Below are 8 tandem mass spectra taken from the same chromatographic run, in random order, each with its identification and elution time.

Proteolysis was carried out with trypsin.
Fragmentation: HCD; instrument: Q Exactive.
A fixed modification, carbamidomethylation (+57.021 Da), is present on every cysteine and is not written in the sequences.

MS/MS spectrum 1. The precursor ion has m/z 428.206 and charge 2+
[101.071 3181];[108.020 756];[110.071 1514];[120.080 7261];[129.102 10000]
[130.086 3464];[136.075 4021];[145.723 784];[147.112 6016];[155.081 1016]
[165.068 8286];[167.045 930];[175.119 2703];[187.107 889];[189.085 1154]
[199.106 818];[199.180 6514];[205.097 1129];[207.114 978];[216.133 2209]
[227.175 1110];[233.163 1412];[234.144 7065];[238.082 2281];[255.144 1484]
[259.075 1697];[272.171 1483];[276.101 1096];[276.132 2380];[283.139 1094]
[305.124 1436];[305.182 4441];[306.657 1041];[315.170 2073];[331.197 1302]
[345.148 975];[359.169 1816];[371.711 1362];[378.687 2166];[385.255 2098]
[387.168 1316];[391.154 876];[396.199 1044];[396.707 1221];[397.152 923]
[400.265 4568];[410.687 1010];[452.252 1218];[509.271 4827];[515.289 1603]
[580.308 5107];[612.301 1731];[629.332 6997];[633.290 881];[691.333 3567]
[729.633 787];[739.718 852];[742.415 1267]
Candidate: M[+15.9949]QAGFASK
How sure: 0.99
Also possible: -
Peaks accounted for: {"101.07": "Imm-Q", "120.08": "Imm-F", "129.10": "y1-H2O", "130.09": "y1-NH3", "147.11": "y1", "216.13": "y2-H2O", "234.14": "y2", "259.08": "b2-NH3", "276.10": "b2", "276.13": "int. AGF", "283.14": "b3-CH4SO", "305.18": "y3", "452.25": "y4", "509.27": "y5", "580.31": "y6", "691.33": "y7-NH3"}
Eluted at 11.0 min

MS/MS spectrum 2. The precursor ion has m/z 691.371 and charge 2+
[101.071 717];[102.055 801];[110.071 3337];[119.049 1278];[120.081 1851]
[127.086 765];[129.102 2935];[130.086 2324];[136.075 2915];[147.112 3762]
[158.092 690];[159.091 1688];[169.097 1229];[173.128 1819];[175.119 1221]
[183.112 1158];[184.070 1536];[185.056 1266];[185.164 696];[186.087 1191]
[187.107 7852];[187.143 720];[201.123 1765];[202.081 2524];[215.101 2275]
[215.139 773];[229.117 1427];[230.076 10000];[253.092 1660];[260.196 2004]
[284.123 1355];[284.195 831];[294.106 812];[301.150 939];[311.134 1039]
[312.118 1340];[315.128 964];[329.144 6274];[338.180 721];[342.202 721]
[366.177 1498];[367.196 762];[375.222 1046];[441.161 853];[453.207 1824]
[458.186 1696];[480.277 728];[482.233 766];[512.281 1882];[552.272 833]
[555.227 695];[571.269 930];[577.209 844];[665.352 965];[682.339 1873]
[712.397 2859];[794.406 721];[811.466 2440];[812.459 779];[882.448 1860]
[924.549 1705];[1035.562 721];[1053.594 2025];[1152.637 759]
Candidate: NDVELVSLHDIK
How sure: 0.99
Also possible: -
Peaks accounted for: {"102.06": "Imm-E", "110.07": "Imm-H", "129.10": "y1-H2O", "130.09": "y1-NH3", "147.11": "y1", "169.10": "int. VS-H2O", "173.13": "int. SL-CO", "183.11": "int. SL-H2O", "187.11": "int. VS", "201.12": "int. SL", "202.08": "a2", "215.10": "int. DV", "229.12": "int. VE", "230.08": "b2", "253.09": "int. HD", "260.20": "y2", "301.15": "a3", "311.13": "b3-H2O", "312.12": "b3-NH3", "329.14": "b3", "338.18": "int. SLH", "342.20": "int. VEL", "366.18": "int. LHD", "375.22": "y3", "441.16": "b4-NH3", "453.21": "int. SLHD", "458.19": "b4", "512.28": "y4", "571.27": "b5", "712.40": "y6", "811.47": "y7", "924.55": "y8", "1053.59": "y9"}
Eluted at 77.7 min

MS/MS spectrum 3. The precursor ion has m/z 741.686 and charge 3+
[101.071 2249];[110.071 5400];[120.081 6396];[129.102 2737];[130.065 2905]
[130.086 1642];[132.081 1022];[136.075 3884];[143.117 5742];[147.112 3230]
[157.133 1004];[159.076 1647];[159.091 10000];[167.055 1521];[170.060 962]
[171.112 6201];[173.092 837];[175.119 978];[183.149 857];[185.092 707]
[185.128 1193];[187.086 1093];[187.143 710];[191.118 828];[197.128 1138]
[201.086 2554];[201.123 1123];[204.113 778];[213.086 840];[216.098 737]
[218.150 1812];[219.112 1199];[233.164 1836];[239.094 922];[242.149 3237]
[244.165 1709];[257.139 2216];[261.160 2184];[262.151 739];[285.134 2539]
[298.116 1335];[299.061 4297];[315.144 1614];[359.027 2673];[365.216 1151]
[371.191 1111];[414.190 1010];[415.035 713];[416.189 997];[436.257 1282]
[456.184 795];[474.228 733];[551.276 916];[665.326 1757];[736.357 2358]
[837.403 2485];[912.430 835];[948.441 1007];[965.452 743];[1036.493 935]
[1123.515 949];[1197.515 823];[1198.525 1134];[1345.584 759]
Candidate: GLAEWTGAWQSAQTANDAFAK
How sure: 0.99
Also possible: -
Peaks accounted for: {"101.07": "Imm-Q", "120.08": "Imm-F", "129.10": "y1-H2O", "130.09": "y1-NH3", "143.12": "a2", "147.11": "y1", "157.13": "int. LA-CO", "159.08": "int. TG", "159.09": "Imm-W", "171.11": "b2", "173.09": "int. TA", "185.13": "int. LA", "191.12": "int. AF-CO", "201.09": "int. AE", "201.12": "y2-NH3", "216.10": "int. QS", "218.15": "y2", "219.11": "int. AF", "242.15": "b3", "315.14": "int. WQ", "365.22": "y3", "371.19": "b4", "416.19": "int. WTGA", "436.26": "y4", "474.23": "y9-H2O^2", "551.28": "y5", "665.33": "y6", "736.36": "y7", "837.40": "y8", "948.44": "y9-NH3", "965.45": "y9", "1036.49": "y10", "1123.52": "y11"}
Eluted at 126.2 min

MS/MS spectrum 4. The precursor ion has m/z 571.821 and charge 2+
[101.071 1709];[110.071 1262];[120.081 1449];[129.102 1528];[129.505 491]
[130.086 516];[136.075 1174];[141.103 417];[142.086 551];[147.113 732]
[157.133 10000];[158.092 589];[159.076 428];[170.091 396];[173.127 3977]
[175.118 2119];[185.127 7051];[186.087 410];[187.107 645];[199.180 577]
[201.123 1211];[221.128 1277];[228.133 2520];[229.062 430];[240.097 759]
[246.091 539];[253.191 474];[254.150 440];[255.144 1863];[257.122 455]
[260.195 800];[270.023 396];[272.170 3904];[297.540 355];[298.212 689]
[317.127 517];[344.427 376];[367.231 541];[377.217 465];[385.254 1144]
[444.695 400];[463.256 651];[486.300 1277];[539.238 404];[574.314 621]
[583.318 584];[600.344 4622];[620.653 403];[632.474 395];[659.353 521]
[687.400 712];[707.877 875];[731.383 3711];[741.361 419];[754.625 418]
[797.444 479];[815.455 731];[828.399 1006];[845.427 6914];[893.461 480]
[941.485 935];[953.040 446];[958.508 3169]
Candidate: ALLNMNTLPR
How sure: 0.99
Also possible: -
Peaks accounted for: {"157.13": "a2", "158.09": "y1-NH3", "175.12": "y1", "185.13": "b2", "228.13": "int. LN", "246.09": "int. NM", "255.14": "y2-NH3", "272.17": "y2", "298.21": "b3", "385.25": "y3", "486.30": "y4", "583.32": "y5-NH3", "600.34": "y5", "731.38": "y6", "741.36": "b7-NH3", "828.40": "y7-NH3", "845.43": "y7", "941.49": "y8-NH3", "958.51": "y8"}
Eluted at 86.3 min

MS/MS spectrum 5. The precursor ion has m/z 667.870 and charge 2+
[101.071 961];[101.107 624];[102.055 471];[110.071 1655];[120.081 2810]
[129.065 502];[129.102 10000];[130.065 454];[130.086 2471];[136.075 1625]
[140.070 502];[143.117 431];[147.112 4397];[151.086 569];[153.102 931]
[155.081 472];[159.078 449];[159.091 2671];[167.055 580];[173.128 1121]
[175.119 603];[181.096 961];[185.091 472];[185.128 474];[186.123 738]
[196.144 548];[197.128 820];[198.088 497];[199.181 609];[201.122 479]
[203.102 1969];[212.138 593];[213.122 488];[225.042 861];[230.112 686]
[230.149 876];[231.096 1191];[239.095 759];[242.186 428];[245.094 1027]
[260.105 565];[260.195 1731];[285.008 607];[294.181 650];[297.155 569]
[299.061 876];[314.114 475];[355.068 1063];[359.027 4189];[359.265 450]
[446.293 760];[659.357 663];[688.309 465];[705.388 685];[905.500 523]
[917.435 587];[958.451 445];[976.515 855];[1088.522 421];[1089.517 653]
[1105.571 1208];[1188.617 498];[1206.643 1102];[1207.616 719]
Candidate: KTEASLMQSVLK
How sure: 0.99
Also possible: -
Peaks accounted for: {"101.07": "Imm-Q", "101.11": "a1", "102.06": "Imm-E", "129.10": "y1-H2O", "130.09": "y1-NH3", "147.11": "y1", "212.14": "b2-H2O", "213.12": "b2-NH3", "230.15": "b2", "242.19": "y2-H2O", "260.20": "y2", "359.27": "y3", "446.29": "y4", "659.36": "precursor-NH3^2", "705.39": "y6", "905.50": "y8", "958.45": "b9-H2O", "1105.57": "y10", "1188.62": "b11", "1206.64": "y11"}
Eluted at 65.0 min

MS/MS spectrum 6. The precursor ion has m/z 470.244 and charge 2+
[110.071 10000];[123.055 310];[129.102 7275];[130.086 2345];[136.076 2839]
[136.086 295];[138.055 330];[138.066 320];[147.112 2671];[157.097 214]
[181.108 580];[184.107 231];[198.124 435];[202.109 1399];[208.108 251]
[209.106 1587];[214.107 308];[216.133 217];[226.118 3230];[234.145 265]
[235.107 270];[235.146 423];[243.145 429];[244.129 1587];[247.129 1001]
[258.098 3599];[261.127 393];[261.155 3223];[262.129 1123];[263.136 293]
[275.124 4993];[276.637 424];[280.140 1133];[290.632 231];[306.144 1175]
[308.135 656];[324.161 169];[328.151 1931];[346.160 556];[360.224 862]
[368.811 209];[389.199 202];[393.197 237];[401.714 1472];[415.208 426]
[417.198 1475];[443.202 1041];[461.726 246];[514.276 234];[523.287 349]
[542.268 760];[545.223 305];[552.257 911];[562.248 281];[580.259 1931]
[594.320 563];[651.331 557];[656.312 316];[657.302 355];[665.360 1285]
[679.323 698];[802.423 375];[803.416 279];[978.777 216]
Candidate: HHAAYVNK
How sure: 0.99
Also possible: -
Peaks accounted for: {"110.07": "Imm-H", "129.10": "y1-H2O", "130.09": "y1-NH3", "136.08": "Imm-Y", "147.11": "y1", "209.11": "b4^2", "235.11": "int. AY", "235.15": "int. YV-CO", "243.15": "y2-H2O", "244.13": "y2-NH3", "247.13": "a2", "261.16": "y2", "263.14": "int. YV", "275.12": "b2", "280.14": "int. HAA", "290.63": "b5^2", "306.14": "int. AAY", "328.15": "b3-H2O", "346.16": "b3", "360.22": "y3", "393.20": "y7-NH3^2", "401.71": "y7^2", "417.20": "b4", "443.20": "int. HAAY", "461.73": "precursor-NH3^2", "523.29": "y4", "562.25": "b5-H2O", "580.26": "b5", "594.32": "y5", "651.33": "a6", "665.36": "y6", "679.32": "b6", "802.42": "y7"}
Eluted at 3.4 min

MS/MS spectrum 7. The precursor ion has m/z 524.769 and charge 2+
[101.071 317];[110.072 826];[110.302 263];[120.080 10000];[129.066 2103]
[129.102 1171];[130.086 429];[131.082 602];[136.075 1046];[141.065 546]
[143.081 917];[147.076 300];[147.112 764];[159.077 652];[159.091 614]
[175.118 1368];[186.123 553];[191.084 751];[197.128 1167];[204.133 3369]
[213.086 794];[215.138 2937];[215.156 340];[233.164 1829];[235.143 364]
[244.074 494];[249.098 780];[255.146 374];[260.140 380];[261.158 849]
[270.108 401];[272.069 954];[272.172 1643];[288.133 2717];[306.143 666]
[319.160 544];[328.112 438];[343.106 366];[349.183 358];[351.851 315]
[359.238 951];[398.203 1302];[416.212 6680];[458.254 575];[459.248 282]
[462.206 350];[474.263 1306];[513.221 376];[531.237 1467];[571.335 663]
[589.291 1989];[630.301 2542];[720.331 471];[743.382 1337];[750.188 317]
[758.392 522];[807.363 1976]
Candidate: GTFLVDPDGK
How sure: 0.99
Also possible: -
Peaks accounted for: {"120.08": "Imm-F", "129.10": "y1-H2O", "130.09": "y1-NH3", "131.08": "a2", "141.07": "b2-H2O", "147.11": "y1", "159.08": "b2", "186.12": "y2-H2O", "204.13": "y2", "213.09": "int. DP", "233.16": "int. FL-CO", "261.16": "int. FL", "270.11": "int. PDG", "288.13": "b3-H2O", "306.14": "b3", "319.16": "y3", "328.11": "int. DPD", "398.20": "y4-H2O", "416.21": "y4", "513.22": "y5-H2O", "531.24": "y5", "630.30": "y6", "743.38": "y7"}
Eluted at 66.2 min

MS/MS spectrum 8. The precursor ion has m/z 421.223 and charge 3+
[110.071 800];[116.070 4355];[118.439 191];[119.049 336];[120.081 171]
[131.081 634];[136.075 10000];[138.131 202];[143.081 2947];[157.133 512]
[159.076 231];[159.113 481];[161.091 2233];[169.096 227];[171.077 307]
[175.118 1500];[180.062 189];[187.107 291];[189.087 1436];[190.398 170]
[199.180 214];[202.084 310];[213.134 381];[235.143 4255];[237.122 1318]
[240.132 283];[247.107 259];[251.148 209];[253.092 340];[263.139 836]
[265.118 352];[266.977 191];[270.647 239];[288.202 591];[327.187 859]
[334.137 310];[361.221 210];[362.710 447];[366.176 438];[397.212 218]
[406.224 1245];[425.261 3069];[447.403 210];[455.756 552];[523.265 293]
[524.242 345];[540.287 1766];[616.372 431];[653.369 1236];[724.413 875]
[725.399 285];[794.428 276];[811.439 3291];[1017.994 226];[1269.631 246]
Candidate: STYVSAIDHIR
How sure: 0.99
Also possible: -
Peaks accounted for: {"110.07": "Imm-H", "131.08": "int. SA-CO", "136.08": "Imm-Y", "159.08": "int. SA", "159.11": "int. VS-CO", "161.09": "a2", "169.10": "int. VS-H2O", "171.08": "b2-H2O", "175.12": "y1", "187.11": "int. VS", "189.09": "b2", "213.13": "y3^2", "235.14": "int. YV-CO", "237.12": "int. TY-CO", "247.11": "int. TY-H2O", "251.15": "int. HI", "253.09": "int. DH", "263.14": "int. YV", "265.12": "int. TY", "270.65": "y4^2", "288.20": "y2", "327.19": "y5^2", "334.14": "b3-H2O", "362.71": "y6^2", "366.18": "int. IDH", "397.21": "y7-H2O^2", "406.22": "y7^2", "425.26": "y3", "455.76": "y8^2", "523.27": "y4-NH3", "540.29": "y4", "653.37": "y5", "724.41": "y6", "811.44": "y7"}
Eluted at 58.4 min